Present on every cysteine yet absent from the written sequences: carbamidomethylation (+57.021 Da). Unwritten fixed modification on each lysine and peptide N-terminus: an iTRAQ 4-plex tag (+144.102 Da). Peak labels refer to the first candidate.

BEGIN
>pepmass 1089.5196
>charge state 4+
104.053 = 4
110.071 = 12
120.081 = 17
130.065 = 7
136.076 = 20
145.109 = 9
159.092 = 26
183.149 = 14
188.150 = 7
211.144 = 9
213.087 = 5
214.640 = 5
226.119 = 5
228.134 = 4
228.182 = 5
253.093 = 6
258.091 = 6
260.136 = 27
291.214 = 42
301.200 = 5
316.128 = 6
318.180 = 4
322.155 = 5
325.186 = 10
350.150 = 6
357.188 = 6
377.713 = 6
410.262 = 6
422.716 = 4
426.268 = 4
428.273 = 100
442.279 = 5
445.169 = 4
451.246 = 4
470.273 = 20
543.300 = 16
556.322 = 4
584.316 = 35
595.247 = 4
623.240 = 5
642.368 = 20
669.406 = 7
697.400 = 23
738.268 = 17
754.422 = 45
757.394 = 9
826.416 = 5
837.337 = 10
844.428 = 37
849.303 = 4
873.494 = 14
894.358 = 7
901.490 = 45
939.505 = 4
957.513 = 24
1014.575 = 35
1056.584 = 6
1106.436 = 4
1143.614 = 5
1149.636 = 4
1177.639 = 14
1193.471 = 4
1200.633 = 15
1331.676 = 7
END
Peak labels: 291.214 -> y1 +K, 428.273 -> y2 +H, 214.640 -> y2(2+), 543.300 -> y3 +D, 642.368 -> y4 +V, 757.394 -> y5 +D, 844.428 -> y6 +S, 422.716 -> y6(2+), 957.513 -> y7 +I, 1056.584 -> y8 +V, 1143.614 -> y9 +S, 1200.633 -> y10 +G, 1331.676 -> y11 +M, 260.136 -> b1 +D, 357.188 -> b2 +P, 470.273 -> b3 +I, 584.316 -> b4 +N, 697.400 -> b5 +L, 754.422 -> b6 +G, 901.490 -> b7 +F, 1014.575 -> b8 +L, 1177.639 -> b9 +Y, 410.262 -> y2-18, 826.416 -> y6-18, 939.505 -> y7-18, 442.279 -> a3, 556.322 -> a4, 669.406 -> a5, 873.494 -> a7, 1149.636 -> a9, 183.149 -> int PI-28, 211.144 -> int PI, 213.087 -> int PD, 228.134 -> int IN, 253.093 -> int HD, 316.128 -> int WE, 318.180 -> int LGF, 322.155 -> int YW-28, 325.186 -> int PIN, 350.150 -> int YW, 445.169 -> int WEE, 623.240 -> int PDDTGH, 104.053 -> immonium M, 110.071 -> immonium H, 120.081 -> immonium F, 136.076 -> immonium Y, 159.092 -> immonium W, 145.109 -> tag ion
Leading candidate: DPINLGFLYWEEPDDTGHDVGPDSPLMGSVISDVDHK
Reliability: 0.99
Elemental formula: C188[13C]6H288N46[15N]2O64S; Mass error: -2.9 ppm; Matched intensity: 89%; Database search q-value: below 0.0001

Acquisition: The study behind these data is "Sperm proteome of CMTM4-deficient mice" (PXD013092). The sample analysed here came from Mus musculus. Sample conditions: material: sperm; itraq mix: Cmtm4 knockout and wild type. The peptides come from proteins digested with trypsin. The instrument in this experiment was Q Exactive.